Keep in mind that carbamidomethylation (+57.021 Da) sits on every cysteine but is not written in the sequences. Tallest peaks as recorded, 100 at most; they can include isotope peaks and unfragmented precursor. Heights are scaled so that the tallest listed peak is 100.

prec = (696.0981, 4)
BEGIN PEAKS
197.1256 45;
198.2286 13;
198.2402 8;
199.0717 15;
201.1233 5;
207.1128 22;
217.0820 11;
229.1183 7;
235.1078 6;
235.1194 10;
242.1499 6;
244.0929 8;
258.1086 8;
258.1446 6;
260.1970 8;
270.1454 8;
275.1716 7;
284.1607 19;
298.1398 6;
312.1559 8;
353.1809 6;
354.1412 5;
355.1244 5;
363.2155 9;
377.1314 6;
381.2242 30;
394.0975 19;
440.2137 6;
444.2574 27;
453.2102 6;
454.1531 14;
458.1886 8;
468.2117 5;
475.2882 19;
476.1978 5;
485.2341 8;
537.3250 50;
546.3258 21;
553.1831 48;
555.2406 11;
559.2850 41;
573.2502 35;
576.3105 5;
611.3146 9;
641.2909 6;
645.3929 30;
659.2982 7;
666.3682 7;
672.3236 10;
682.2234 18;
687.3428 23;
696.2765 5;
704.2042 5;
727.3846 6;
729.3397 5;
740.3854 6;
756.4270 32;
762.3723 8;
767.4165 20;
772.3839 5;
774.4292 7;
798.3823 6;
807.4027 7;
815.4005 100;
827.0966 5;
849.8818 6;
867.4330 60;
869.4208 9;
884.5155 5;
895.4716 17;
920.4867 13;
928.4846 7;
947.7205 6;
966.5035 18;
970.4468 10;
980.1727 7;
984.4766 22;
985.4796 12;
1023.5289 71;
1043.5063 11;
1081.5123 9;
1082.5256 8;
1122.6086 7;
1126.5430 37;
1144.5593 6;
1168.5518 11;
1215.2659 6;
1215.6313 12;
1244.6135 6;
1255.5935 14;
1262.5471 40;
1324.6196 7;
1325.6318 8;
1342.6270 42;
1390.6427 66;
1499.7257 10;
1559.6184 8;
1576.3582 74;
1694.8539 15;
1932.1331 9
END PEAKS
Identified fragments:
mz,ion
284.16,int PVS
363.22,y3-H2O+
377.13,int SSSD
381.22,y3+
444.26,b4+
485.23,int DQQI
559.29,b5+
573.25,int PVSSSD
611.31,y5+
687.34,b6+
798.38,b7-NH3+
807.40,b15++
815.40,b7+
867.43,y8+
928.48,b8+
966.50,y9+
1043.51,b9+
1126.54,b10-H2O+
1144.56,b10+
1168.55,y11+
1255.59,y12+
1324.62,y13-H2O+
1325.63,y13-H2O+ iso1
1342.63,y13+
Peptide: RSTVDQQIDTVPVSSSDVGAQTEPHK
Posterior probability: 99%
Theoretical neutral mass: 2780.3577 Da; Share of listed intensity explained: 34%; Backbone bonds with an ion: 14 of 25; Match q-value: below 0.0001; Taxon: Schistosoma mansoni; Neutral mass: 2780.363 Da; Order not fixed by the main ion series: R1-V4, V11-V13, S16-D17, G19-Q21, T22-E23, P24-K26

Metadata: Organism: Schistosoma mansoni. Sample details: material: esophageal fragment; time: adult, 45 days after mouse infection. Proteolysis: trypsin.